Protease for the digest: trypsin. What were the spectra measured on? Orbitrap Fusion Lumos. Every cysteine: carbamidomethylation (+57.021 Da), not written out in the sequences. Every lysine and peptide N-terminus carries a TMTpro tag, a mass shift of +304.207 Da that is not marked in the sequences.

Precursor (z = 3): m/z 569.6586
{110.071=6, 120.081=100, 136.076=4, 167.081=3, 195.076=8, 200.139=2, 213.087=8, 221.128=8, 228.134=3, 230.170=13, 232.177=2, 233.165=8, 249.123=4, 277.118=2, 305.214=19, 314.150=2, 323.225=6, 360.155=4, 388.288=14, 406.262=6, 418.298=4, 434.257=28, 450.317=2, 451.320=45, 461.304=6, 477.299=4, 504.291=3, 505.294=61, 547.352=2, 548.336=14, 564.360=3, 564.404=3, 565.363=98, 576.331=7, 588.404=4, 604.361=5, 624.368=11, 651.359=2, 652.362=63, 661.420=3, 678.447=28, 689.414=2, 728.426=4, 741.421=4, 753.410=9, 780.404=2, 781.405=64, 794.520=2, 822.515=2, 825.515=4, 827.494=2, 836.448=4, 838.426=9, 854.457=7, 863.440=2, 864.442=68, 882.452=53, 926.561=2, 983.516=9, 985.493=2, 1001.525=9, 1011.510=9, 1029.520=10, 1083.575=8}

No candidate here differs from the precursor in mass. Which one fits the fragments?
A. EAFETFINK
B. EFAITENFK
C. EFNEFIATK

Candidate A. In terms of matched b and y ions, the counts are 11 for A, 3 for B and 2 for C.

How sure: 99%
Labelled peaks: 120.081: imm F; 200.139: IN-CO internal; 221.128: TF-CO internal; 228.134: IN internal; 249.123: TF internal; 277.118: FE internal; 305.214: whole tag; 406.262: a1; 434.257: b1; 451.320: y1; 477.299: a2; 505.294: b2; 547.352: y2-H2O; 548.336: y2-NH3; 565.363: y2; 624.368: a3; 652.362: b3; 661.420: y3-NH3; 678.447: y3; 753.410: a4; 781.405: b4; 825.515: y4; 854.457: a5; 864.442: b5-H2O; 882.452: b5; 926.561: y5; 1001.525: a6; 1011.510: b6-H2O; 1029.520: b6